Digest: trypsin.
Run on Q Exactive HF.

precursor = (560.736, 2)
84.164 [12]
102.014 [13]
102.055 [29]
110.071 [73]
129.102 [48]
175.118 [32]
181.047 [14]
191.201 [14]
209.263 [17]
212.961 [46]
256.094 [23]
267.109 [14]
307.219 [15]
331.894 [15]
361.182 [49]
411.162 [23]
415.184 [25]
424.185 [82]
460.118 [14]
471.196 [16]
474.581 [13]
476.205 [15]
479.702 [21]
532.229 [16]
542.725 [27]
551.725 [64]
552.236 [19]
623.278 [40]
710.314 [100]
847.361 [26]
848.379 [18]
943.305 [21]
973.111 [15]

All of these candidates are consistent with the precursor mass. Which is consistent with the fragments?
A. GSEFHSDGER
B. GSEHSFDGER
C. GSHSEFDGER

B.

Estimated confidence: confident
Annotation:
E immonium: 102.055
H immonium: 110.071
y1: 175.118
b3-18: 256.094
EH internal: 267.109
y3: 361.182
b4: 411.162
y7-18(2+): 415.184
y7(2+): 424.185
y4: 476.205
y8-18(2+): 479.702
y9(2+): 532.229
p-18(2+): 551.725
y5: 623.278
y6: 710.314
y7: 847.361